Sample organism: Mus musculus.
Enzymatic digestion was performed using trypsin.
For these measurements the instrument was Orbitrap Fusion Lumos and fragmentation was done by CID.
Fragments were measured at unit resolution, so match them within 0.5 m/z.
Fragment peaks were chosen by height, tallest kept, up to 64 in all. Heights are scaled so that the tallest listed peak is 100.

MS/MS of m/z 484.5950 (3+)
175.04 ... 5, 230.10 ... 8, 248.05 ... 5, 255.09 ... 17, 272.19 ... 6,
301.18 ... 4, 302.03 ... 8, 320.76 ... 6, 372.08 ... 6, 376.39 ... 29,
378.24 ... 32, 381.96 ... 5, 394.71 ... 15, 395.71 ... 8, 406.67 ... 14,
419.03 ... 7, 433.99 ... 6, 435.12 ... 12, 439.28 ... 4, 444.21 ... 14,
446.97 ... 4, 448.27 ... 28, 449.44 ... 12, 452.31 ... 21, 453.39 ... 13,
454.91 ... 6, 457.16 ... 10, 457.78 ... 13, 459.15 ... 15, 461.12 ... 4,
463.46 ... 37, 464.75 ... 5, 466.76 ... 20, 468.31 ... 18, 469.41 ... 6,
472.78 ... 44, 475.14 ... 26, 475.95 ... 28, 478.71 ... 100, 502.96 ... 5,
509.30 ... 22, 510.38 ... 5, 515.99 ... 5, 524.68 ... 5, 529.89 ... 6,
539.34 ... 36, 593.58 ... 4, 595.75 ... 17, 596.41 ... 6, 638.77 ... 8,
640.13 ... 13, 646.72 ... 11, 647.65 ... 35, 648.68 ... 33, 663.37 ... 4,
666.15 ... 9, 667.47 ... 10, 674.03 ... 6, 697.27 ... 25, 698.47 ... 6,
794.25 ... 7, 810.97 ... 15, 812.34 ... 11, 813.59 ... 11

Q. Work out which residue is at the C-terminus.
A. It is lysine (K).

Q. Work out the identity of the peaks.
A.
255.09,b3^2
301.18,b1
376.39,y1
378.24,b5^2
406.67,y5^2 or b6^2
448.27,b7-H2O^2
457.16,b7^2
463.46,y6-H2O^2
478.71,p-H2O^3
509.30,b3
510.38,b3 iso1
539.34,y2
697.27,y4
698.47,y4 iso1
812.34,y5 or b6

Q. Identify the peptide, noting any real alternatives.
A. [+229.1629]-AAHMDGTYK[+229.1629] 0.99

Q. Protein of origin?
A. Transmembrane emp24 domain-containing protein 2 (Tmed2, Q9R0Q3), residues 83 to 91.

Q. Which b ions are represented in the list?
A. b1, b3, b5 and b7.

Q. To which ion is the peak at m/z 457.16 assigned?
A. mz=457.16; ion=b7^2; description=the first 7 residues (AAHMDGT), charge 2+